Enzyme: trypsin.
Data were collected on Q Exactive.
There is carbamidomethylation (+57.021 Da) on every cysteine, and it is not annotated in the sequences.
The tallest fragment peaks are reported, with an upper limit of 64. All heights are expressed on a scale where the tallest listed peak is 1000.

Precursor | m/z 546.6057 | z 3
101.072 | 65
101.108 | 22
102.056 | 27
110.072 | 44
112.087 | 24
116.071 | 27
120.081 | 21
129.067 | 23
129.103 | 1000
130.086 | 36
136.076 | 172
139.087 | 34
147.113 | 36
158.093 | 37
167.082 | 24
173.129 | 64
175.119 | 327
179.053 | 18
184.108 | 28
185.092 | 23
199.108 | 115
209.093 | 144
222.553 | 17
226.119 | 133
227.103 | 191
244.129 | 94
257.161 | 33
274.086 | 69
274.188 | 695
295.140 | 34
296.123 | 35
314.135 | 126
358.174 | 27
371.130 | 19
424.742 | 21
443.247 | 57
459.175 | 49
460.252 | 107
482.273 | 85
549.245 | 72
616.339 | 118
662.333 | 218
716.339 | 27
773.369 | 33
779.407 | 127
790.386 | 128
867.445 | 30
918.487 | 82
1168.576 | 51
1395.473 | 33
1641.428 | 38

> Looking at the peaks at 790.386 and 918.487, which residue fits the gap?
The spacing comes out at 128.101. That corresponds to lysine (K), residue mass 128.095.

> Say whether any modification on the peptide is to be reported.
No, none.

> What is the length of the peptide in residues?
The peptide is 13 residues long.

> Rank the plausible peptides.
KDPESYKQLCDVR [confident]

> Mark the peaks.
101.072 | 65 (Q immonium)
101.108 | 22 (a1)
102.056 | 27 (E immonium)
110.072 | 44 (none)
112.087 | 24 (R-NH3 immonium)
116.071 | 27 (none)
120.081 | 21 (none)
129.067 | 23 (none)
129.103 | 1000 (none)
130.086 | 36 (none)
136.076 | 172 (Y immonium)
139.087 | 34 (none)
147.113 | 36 (none)
158.093 | 37 (y1-NH3)
167.082 | 24 (none)
173.129 | 64 (none)
175.119 | 327 (y1)
179.053 | 18 (none)
184.108 | 28 (none)
185.092 | 23 (none)
199.108 | 115 (none)
209.093 | 144 (none)
222.553 | 17 (none)
226.119 | 133 (b2-H2O)
227.103 | 191 (b2-NH3)
244.129 | 94 (b2)
257.161 | 33 (y2-NH3)
274.086 | 69 (none)
274.188 | 695 (y2)
295.140 | 34 (none)
296.123 | 35 (PES-H2O internal)
314.135 | 126 (PES internal)
358.174 | 27 (none)
371.130 | 19 (none)
424.742 | 21 (none)
443.247 | 57 (none)
459.175 | 49 (none)
460.252 | 107 (none)
482.273 | 85 (none)
549.245 | 72 (y4)
616.339 | 118 (none)
662.333 | 218 (y5)
716.339 | 27 (none)
773.369 | 33 (y6-NH3)
779.407 | 127 (none)
790.386 | 128 (y6)
867.445 | 30 (none)
918.487 | 82 (y7)
1168.576 | 51 (y9)
1395.473 | 33 (none)
1641.428 | 38 (none)

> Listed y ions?
y1, y2, y4, y5, y6, y7 and y9.

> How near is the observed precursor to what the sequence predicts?
Compared with the calculated m/z (546.6032), the error amounts to +4.5 ppm.